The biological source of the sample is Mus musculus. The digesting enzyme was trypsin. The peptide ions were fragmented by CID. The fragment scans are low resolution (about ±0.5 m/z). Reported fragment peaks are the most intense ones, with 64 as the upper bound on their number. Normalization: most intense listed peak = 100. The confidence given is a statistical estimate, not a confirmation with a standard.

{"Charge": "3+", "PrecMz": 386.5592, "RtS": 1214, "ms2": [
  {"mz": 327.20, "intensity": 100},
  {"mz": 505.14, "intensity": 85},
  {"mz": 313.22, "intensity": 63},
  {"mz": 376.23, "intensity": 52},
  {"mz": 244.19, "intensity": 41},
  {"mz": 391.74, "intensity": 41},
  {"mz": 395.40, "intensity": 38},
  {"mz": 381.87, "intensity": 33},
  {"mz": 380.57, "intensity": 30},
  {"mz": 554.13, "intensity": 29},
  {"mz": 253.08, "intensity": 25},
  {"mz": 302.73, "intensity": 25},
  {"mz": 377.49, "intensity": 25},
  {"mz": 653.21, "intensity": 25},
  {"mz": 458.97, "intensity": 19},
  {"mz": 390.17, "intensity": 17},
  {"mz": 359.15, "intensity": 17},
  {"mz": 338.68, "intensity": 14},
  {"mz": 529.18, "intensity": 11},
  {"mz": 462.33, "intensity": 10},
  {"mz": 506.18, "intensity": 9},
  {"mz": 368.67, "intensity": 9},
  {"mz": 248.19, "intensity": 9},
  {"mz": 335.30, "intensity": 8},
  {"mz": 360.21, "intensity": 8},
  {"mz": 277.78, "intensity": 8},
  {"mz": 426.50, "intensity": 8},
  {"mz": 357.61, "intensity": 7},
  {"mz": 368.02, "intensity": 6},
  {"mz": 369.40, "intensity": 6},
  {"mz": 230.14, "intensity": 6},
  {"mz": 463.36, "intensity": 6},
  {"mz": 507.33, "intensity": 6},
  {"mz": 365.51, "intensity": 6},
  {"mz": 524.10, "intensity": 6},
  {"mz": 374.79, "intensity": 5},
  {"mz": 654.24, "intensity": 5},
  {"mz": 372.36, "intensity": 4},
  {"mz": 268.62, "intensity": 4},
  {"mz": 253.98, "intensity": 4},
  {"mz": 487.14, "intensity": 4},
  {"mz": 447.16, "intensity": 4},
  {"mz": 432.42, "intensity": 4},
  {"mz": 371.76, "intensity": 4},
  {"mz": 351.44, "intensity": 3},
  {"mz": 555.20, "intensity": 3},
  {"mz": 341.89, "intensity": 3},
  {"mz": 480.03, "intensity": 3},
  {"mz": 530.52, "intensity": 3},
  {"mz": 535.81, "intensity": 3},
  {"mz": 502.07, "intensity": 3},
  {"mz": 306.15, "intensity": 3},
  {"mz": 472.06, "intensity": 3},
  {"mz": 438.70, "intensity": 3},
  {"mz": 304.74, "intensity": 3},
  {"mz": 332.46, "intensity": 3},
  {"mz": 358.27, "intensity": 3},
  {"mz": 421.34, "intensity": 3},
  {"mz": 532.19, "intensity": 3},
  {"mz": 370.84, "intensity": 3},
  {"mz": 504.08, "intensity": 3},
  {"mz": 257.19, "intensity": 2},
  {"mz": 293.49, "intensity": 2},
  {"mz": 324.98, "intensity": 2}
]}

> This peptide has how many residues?
Peptide length = 8 residues.

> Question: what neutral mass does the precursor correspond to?
Applying (m/z − 1.00728) × 3 yields 1156.656 Da.

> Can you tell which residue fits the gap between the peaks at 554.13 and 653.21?
The match is valine (V): gap 99.08, residue mass 99.07.

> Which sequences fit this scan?
1) RPGGWVEK[+229.1629]: 95%

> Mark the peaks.
y1: 376.23
y2: 505.14
y2++: 253.08
y3++: 302.73
y4++: 395.40
b4: 368.02
b5: 554.13
b6: 653.21
b6++: 327.20
b7++: 391.74
y1-NH3: 359.15
prec-H2O+++: 380.57
y2 isotope: 506.18
b5 isotope: 555.20
b6 isotope: 654.24

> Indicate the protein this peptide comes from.
Sodium/potassium-transporting ATPase subunit alpha-1 (Atp1a1, Q8VDN2), residues 1012 to 1019.

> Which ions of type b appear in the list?
b4, b5, b6 and b7.

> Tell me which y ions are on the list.
y1, y2, y3 and y4.

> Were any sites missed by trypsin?
None.